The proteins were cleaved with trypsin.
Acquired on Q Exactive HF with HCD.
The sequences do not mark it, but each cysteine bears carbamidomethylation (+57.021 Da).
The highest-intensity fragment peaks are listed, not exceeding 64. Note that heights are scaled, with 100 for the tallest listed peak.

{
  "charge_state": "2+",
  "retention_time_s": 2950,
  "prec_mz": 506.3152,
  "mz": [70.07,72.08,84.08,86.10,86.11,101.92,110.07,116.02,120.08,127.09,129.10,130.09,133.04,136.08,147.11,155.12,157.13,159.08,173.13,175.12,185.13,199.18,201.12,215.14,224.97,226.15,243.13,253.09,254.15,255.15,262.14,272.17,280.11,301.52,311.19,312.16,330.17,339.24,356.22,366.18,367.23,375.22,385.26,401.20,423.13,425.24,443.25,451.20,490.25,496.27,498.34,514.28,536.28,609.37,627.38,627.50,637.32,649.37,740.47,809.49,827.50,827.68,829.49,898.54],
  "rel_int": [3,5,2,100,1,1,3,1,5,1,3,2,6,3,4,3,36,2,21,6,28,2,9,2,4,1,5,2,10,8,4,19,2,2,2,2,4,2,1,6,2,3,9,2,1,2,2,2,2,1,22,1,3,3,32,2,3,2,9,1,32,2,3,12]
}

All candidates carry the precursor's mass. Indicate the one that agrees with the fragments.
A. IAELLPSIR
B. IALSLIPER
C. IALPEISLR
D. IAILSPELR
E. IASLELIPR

E (IASLELIPR). Totals of matched b and y ions: 4 for A, 5 for B, 4 for C, 4 for D and 7 for E.

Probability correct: 0.99
Marked peaks:
m/z 175.12: y1
m/z 272.17: y2
m/z 385.26: y3
m/z 498.34: y4
m/z 827.50: y7
m/z 898.54: y8
m/z 185.13: b2
m/z 255.15: y2-NH3
m/z 809.49: y7-H2O
m/z 254.15: b3-H2O
m/z 367.23: b4-H2O
m/z 496.27: b5-H2O
m/z 157.13: a2
m/z 159.08: internal AS
m/z 173.13: internal SL-CO
m/z 201.12: internal SL
m/z 215.14: internal LE-CO
m/z 243.13: internal LE
m/z 312.16: internal SLE-H2O
m/z 330.17: internal SLE
m/z 356.22: internal LEL
m/z 401.20: internal ASLE
m/z 443.25: internal SLEL
m/z 70.07: Imm-P
m/z 86.10: Imm-L/I
Probable second peptide in the scan: IDHIGIACFDLDK (3+, m/z 506.26): y1 147.11, y2 262.14, b3 366.18, y3 375.22, y4 490.25, b5 536.28, y5 637.32, b6 649.37